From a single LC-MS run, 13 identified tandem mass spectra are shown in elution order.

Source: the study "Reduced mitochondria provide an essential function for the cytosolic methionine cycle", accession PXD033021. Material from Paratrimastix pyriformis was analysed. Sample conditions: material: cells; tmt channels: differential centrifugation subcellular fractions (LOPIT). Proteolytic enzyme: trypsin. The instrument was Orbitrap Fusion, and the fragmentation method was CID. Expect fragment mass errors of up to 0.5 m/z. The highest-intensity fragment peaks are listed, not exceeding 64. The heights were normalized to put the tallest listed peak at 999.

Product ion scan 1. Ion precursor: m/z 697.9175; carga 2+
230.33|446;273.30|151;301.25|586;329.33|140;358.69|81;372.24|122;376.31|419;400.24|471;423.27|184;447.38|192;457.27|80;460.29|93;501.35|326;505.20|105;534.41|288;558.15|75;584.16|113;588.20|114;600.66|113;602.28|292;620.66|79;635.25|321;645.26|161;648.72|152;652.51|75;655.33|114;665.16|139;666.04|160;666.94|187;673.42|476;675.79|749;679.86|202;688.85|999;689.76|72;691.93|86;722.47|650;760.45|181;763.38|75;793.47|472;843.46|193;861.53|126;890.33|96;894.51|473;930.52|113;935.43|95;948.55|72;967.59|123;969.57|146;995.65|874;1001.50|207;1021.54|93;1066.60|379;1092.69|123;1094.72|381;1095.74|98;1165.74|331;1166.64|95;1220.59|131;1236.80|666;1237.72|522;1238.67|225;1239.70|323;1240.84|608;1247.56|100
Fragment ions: 376.31 -> y1 +K[+229.1629] | 447.38 -> y2 +A | 534.41 -> y3 +S | 635.25 -> y4 +T | 722.47 -> y5 +S | 793.47 -> y6 +A | 894.51 -> y7 +T | 995.65 -> y8 +T | 1094.72 -> y9 +V | 301.25 -> b1 +[+229.1629]-A | 400.24 -> b2 +V | 501.35 -> b3 +T | 602.28 -> b4 +T | 673.42 -> b5 +A | 760.45 -> b6 +S | 861.53 -> b7 +T | 948.55 -> b8 +S | 655.33 -> b5-18 | 843.46 -> b7-18 | 930.52 -> b8-18 | 1001.50 -> b9-18 | 273.30 -> a1 | 372.24 -> a2 | 688.85 -> precursor-18^2 | 1095.74 -> y9 13C
Peptide: [+229.1629]-AVTTASTSAK[+229.1629]
Assignment confidence: secure
Calculated mass: 1393.8182 Da; Species: Paratrimastix pyriformis

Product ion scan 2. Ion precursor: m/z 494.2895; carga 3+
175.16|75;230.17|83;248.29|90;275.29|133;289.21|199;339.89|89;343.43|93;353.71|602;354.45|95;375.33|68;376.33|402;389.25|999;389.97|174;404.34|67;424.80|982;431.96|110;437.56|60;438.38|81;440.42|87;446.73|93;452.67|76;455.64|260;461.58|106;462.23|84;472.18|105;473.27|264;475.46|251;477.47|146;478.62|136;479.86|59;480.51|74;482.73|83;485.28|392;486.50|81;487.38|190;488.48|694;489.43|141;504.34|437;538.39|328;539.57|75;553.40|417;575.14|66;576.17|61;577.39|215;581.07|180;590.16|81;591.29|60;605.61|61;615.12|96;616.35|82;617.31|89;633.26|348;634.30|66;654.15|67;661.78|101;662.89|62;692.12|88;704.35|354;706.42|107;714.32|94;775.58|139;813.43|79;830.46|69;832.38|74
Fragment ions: 376.33 -> y1 +K[+229.1629] | 504.34 -> y2 +Q | 633.26 -> y3 +E | 704.35 -> y4 +A | 775.58 -> y5 +A | 452.67 -> y6^2 +E | 343.43 -> b1 +[+229.1629]-L | 440.42 -> b2 +P | 577.39 -> b3 +H | 289.21 -> b3^2 | 706.42 -> b4 +E | 353.71 -> b4^2 | 389.25 -> b5^2 +A | 424.80 -> b6^2 +A | 553.40 -> b8^2 +EQ | 487.38 -> y2-17 | 830.46 -> b6-18 | 480.51 -> b7-18^2 | 488.48 -> precursor-18^3 | 634.30 -> y3 13C
Peptide: [+229.1629]-LPHEAAEQK[+229.1629]
Assignment confidence: secure
Calculated mass: 1479.8451 Da; Species: Paratrimastix pyriformis

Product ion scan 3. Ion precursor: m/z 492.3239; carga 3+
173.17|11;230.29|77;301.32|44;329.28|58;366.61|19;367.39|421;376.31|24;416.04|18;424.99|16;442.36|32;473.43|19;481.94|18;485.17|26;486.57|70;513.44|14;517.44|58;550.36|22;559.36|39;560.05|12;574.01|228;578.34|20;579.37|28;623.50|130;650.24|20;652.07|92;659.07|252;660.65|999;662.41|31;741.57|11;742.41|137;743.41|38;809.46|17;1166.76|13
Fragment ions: 376.31 -> y1 +K[+229.1629] | 367.39 -> y2^2 +K[+229.1629] | 517.44 -> y5^2 +AND | 574.01 -> y6^2 +I | 329.28 -> b1 +[+229.1629]-V | 442.36 -> b2 +I | 513.44 -> b3 +A | 742.41 -> b5 +ND | 550.36 -> b6^2 +K[+229.1629] | 301.32 -> a1 | 486.57 -> precursor-18^3 | 743.41 -> b5 13C
Peptide: [+229.1629]-VIANDK[+229.1629]K[+229.1629]
Assignment confidence: secure
Calculated mass: 1473.9487 Da; Species: Paratrimastix pyriformis

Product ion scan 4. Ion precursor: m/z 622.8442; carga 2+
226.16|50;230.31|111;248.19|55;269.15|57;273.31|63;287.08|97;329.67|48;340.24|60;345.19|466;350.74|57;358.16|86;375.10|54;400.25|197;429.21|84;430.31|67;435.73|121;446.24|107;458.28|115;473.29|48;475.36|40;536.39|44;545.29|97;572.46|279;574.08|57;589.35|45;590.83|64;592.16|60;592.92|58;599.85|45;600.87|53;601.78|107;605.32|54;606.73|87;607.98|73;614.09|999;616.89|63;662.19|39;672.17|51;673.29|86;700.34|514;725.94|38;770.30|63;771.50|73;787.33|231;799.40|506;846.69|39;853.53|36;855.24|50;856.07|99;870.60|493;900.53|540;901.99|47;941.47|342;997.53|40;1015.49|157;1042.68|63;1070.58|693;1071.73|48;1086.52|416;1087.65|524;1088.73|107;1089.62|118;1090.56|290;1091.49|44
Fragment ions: 375.10 -> y3 +AER | 446.24 -> y4 +A | 545.29 -> y5 +V | 273.31 -> y5^2 | 673.29 -> y6 +Q | 787.33 -> y7 +N | 900.53 -> y8 +L | 345.19 -> b1 +[+229.1629]-D | 458.28 -> b2 +L | 572.46 -> b3 +N | 700.34 -> b4 +Q | 799.40 -> b5 +V | 870.60 -> b6 +A | 941.47 -> b7 +A | 1070.58 -> b8 +E | 287.08 -> y2-17 | 358.16 -> y3-17 | 429.21 -> y4-17 | 770.30 -> y7-17 | 853.53 -> b6-17 | 771.50 -> a5 | 614.09 -> precursor-18^2 | 1071.73 -> b8 13C
Peptide: [+229.1629]-DLNQVAAER
Assignment confidence: secure
Calculated mass: 1243.6724 Da; Species: Paratrimastix pyriformis

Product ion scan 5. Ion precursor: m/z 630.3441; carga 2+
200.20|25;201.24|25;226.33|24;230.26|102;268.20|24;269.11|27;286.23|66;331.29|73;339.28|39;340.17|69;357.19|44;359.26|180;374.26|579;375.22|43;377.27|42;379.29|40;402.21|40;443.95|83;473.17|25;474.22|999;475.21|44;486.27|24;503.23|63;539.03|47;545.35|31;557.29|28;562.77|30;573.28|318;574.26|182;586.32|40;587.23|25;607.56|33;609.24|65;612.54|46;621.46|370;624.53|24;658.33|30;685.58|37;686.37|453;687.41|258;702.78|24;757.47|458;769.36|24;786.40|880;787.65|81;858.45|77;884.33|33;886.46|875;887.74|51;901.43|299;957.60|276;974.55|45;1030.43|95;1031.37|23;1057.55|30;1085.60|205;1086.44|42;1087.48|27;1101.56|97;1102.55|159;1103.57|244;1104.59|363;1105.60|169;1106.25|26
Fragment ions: 374.26 -> y3 +AQR | 503.23 -> y4 +E | 574.26 -> y5 +A | 687.41 -> y6 +I | 786.40 -> y7 +V | 901.43 -> y8 +D | 359.26 -> b1 +[+229.1629]-E | 474.22 -> b2 +D | 573.28 -> b3 +V | 686.37 -> b4 +I | 757.47 -> b5 +A | 886.46 -> b6 +E | 957.60 -> b7 +A | 1085.60 -> b8 +Q | 286.23 -> y2-17 | 357.19 -> y3-17 | 486.27 -> y4-17 | 557.29 -> y5-17 | 769.36 -> y7-17 | 331.29 -> a1 | 545.35 -> a3 | 858.45 -> a6 | 1057.55 -> a8 | 621.46 -> precursor-18^2 | 375.22 -> y3 13C | 475.21 -> b2 13C | 1086.44 -> b8 13C
Peptide: [+229.1629]-EDVIAEAQR
Assignment confidence: secure
Calculated mass: 1258.6720 Da; Species: Paratrimastix pyriformis

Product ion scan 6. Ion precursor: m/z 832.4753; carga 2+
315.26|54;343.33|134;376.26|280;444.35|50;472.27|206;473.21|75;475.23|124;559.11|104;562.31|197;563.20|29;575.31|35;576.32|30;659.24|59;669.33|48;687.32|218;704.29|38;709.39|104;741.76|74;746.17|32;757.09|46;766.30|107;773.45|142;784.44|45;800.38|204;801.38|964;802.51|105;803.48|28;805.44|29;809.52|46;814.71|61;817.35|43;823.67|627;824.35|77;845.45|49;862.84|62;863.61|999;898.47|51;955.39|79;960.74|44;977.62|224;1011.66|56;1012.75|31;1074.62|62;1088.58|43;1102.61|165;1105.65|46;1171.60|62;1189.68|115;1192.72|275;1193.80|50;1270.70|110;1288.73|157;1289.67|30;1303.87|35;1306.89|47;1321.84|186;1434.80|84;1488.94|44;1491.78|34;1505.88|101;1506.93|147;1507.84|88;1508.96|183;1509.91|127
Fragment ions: 376.26 -> y1 +K[+229.1629] | 475.23 -> y2 +V | 562.31 -> y3 +S | 709.39 -> y4 +F | 766.30 -> y5 +G | 863.61 -> y6 +P | 977.62 -> y7 +N | 1105.65 -> y8 +Q | 1192.72 -> y9 +S | 1321.84 -> y10 +E | 343.33 -> b1 +[+229.1629]-L | 472.27 -> b2 +E | 559.11 -> b3 +S | 687.32 -> b4 +Q | 801.38 -> b5 +N | 898.47 -> b6 +P | 955.39 -> b7 +G | 1102.61 -> b8 +F | 1189.68 -> b9 +S | 1288.73 -> b10 +V | 845.45 -> y6-18 | 1088.58 -> y8-17 | 669.33 -> b4-18 | 784.44 -> b5-17 | 1171.60 -> b9-18 | 1270.70 -> b10-18 | 315.26 -> a1 | 444.35 -> a2 | 659.24 -> a4 | 773.45 -> a5 | 1074.62 -> a8 | 823.67 -> precursor-18^2 | 473.21 -> b2 13C | 563.20 -> y3 13C | 802.51 -> b5 13C | 1193.80 -> y9 13C | 1289.67 -> b10 13C
Peptide: [+229.1629]-LESQNPGFSVK[+229.1629]
Assignment confidence: secure
Calculated mass: 1662.9347 Da; Species: Paratrimastix pyriformis

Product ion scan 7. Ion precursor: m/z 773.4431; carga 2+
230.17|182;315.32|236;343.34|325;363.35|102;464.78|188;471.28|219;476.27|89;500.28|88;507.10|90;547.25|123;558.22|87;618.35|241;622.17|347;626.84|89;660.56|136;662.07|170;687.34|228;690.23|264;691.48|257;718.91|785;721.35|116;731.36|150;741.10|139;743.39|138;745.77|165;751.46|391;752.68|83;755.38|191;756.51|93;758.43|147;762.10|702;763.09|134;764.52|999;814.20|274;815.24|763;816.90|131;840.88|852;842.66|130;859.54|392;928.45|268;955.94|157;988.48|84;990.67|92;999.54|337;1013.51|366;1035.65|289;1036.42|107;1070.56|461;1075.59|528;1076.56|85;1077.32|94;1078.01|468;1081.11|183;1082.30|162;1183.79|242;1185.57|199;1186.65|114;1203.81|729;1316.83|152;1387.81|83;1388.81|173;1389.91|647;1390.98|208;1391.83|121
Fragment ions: 476.27 -> y4 | 547.25 -> y5 +A | 618.35 -> y6 +A | 731.36 -> y7 +I | 859.54 -> y8 +Q | 988.48 -> y9 +E | 1075.59 -> y10 +S | 1203.81 -> y11 +Q | 343.34 -> b1 +[+229.1629]-I | 471.28 -> b2 +Q | 558.22 -> b3 +S | 687.34 -> b4 +E | 815.24 -> b5 +Q | 928.45 -> b6 +I | 999.54 -> b7 +A | 1070.56 -> b8 +A | 1183.79 -> b9 +L | 315.32 -> a1 | 764.52 -> precursor-18^2 | 1076.56 -> y10 13C
Peptide: [+229.1629]-IQSEQIAALTSR
Assignment confidence: secure
Calculated mass: 1544.8725 Da; Species: Paratrimastix pyriformis

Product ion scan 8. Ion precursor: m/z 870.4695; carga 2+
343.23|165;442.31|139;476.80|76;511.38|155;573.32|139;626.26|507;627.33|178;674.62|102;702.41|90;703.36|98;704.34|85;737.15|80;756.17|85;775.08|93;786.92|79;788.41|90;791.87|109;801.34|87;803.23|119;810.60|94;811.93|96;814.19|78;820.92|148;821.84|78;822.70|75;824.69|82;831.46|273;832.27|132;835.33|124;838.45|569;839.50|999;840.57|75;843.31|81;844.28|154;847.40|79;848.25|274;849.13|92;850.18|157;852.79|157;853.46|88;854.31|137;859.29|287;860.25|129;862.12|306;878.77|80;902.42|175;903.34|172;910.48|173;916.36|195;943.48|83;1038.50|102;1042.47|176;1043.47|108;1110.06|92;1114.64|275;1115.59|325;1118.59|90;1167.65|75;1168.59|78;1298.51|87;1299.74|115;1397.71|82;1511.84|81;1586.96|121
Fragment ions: 626.26 -> y3 +SYK[+229.1629] | 838.45 -> y5 +PD | 1038.50 -> y7 +EA | 1167.65 -> y8 +E | 1298.51 -> y9 +M | 1397.71 -> y10 +V | 343.23 -> b1 +[+229.1629]-L | 442.31 -> b2 +V | 573.32 -> b3 +M | 702.41 -> b4 +E | 831.46 -> b5 +E | 902.42 -> b6 +A | 1114.64 -> b8 +PD | 627.33 -> y3 13C | 832.27 -> b5 13C
Peptide: [+229.1629]-LVMEEAPDSYK[+229.1629]
Assignment confidence: secure
Calculated mass: 1738.9217 Da; Species: Paratrimastix pyriformis

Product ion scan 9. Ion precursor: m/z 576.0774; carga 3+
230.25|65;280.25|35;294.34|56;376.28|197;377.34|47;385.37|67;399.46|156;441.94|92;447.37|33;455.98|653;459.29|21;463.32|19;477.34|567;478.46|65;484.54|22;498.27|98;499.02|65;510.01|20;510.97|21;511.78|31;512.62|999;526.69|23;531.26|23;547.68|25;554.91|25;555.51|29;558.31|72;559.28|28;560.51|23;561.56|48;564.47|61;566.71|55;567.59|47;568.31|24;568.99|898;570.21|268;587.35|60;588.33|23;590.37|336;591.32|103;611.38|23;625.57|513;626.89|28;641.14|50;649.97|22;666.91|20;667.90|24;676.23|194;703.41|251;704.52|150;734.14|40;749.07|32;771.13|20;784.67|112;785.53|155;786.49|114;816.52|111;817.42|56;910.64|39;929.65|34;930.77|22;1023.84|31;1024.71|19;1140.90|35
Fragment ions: 376.28 -> y1 +K[+229.1629] | 477.34 -> y2 +T | 590.37 -> y3 +L | 703.41 -> y4 +L | 816.52 -> y5 +I | 929.65 -> y6 +L | 587.35 -> b1 +[+229.1629]-K[+229.1629] | 399.46 -> b3^2 +PL | 910.64 -> b4 +L | 455.98 -> b4^2 | 1023.84 -> b5 +I | 512.62 -> b5^2 | 568.99 -> b6^2 +L | 625.57 -> b7^2 +L | 676.23 -> b8^2 +T | 459.29 -> y2-18 | 377.34 -> y1 13C | 478.46 -> y2 13C | 588.33 -> b1 13C | 591.32 -> y3 13C | 704.52 -> y4 13C | 817.42 -> y5 13C | 930.77 -> y6 13C
Peptide: [+229.1629]-K[+229.1629]PLLILLTK[+229.1629]
Assignment confidence: secure
Calculated mass: 1725.2100 Da; Species: Paratrimastix pyriformis

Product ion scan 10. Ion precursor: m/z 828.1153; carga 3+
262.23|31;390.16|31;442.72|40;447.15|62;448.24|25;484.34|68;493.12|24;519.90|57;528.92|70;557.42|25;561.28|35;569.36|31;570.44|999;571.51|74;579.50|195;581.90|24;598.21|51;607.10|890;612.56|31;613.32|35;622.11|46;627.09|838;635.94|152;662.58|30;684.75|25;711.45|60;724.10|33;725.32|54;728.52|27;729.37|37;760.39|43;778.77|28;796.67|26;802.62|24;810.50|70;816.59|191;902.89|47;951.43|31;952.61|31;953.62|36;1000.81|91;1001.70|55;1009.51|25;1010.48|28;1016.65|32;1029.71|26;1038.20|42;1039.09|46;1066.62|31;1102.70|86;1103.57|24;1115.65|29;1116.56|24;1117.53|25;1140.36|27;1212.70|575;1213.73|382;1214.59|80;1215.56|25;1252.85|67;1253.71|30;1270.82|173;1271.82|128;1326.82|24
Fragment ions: 262.23 -> y2 +SR | 1115.65 -> y11 | 1212.70 -> y12 +P | 607.10 -> y12^2 | 579.50 -> b8^2 | 1270.82 -> b9 +L | 635.94 -> b9^2 | 570.44 -> b8-18^2 | 1116.56 -> y11 13C | 1213.73 -> y12 13C | 1271.82 -> b9 13C
Peptide: [+229.1629]-LHAWFTATLPPAGTAIDLDSR
Assignment confidence: probable
Calculated mass: 2481.3219 Da

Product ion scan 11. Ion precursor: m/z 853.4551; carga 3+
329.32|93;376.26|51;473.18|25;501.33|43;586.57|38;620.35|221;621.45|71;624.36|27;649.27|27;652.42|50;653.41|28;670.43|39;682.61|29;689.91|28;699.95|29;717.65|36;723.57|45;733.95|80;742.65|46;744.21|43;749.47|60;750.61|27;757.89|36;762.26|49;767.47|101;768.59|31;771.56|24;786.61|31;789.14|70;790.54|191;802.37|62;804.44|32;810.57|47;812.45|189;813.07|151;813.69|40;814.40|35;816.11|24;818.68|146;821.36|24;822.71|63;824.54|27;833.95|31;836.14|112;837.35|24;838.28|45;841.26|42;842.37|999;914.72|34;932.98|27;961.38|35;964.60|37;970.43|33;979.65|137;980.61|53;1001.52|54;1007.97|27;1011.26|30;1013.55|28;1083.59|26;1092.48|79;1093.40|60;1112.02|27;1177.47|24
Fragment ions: 376.26 -> y1 +K[+229.1629] | 620.35 -> y3 +PF | 979.65 -> y6 +DDE | 329.32 -> b1 +[+229.1629]-V | 652.42 -> b4 +PLL | 767.47 -> b5 +D | 790.54 -> b12^2 | 621.45 -> y3 13C | 653.41 -> b4 13C | 768.59 -> b5 13C | 980.61 -> y6 13C
Peptide: [+229.1629]-VPLLDPVEDMQIDDEPFK[+229.1629]
Assignment confidence: probable
Calculated mass: 2557.3391 Da; Species: Paratrimastix pyriformis

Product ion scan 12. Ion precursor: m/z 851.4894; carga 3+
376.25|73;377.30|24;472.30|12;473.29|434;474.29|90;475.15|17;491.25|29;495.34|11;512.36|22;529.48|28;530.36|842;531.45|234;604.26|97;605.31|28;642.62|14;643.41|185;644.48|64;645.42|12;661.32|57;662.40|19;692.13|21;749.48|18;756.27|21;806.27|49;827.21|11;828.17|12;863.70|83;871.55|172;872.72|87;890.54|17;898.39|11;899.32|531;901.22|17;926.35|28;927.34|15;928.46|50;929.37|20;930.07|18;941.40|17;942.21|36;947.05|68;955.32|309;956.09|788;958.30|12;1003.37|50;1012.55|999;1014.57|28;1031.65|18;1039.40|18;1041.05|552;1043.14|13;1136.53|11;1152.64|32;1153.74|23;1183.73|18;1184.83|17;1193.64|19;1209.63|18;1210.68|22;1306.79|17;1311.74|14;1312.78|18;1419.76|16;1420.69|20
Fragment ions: 376.25 -> y1 +K[+229.1629] | 473.29 -> y2 +P | 530.36 -> y3 +G | 643.41 -> y4 +L | 491.25 -> b2 +[+229.1629]-FN | 604.26 -> b3 +I | 661.32 -> b4 +G | 871.55 -> b6 +PI | 928.46 -> b7 +G | 692.13 -> b12^2 | 863.70 -> b15^2 +DLD | 899.32 -> b16^2 +A | 955.32 -> b17^2 +I | 1012.55 -> b18^2 +L | 1041.05 -> b19^2 +G | 512.36 -> y3-18 | 1152.64 -> y9-18 | 474.29 -> y2 13C | 531.45 -> y3 13C | 605.31 -> b3 13C | 644.48 -> y4 13C | 662.40 -> b4 13C | 872.72 -> b6 13C | 929.37 -> b7 13C | 1153.74 -> y9-18 13C
Peptide: [+229.1629]-FNIGPIGPSAQADLDAILGPK[+229.1629]
Assignment confidence: secure
Calculated mass: 2551.4416 Da; Species: Paratrimastix pyriformis

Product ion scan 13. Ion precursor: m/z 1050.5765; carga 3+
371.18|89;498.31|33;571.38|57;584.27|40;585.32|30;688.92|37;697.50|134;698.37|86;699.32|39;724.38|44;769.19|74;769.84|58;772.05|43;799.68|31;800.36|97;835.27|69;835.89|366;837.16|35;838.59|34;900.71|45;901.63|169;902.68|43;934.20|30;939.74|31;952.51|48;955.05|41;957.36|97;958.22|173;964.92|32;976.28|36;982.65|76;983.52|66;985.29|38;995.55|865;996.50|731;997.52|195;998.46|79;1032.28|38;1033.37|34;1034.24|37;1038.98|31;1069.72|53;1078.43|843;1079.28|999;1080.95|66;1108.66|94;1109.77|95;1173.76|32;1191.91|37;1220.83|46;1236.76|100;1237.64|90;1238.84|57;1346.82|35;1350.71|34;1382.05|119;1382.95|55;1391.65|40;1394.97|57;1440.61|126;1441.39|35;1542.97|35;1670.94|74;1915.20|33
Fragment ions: 371.18 -> y3 +VPR | 571.38 -> y5 +TV | 995.55 -> y9 | 498.31 -> y9^2 | 1108.66 -> y10 +L | 1236.76 -> y11 +Q | 584.27 -> b3 +[+229.1629]-LLQ | 697.50 -> b4 +L | 982.65 -> b7 +PST | 800.36 -> b13^2 | 835.89 -> b14^2 +A | 957.36 -> b16^2 +MI | 1078.43 -> b18^2 +QL | 1237.64 -> y11 13C
Peptide: [+229.1629]-LLQLPSTPDEAFGAMIQLPEPTTVVPR
Assignment confidence: probable
Calculated mass: 3148.7045 Da; Species: Paratrimastix pyriformis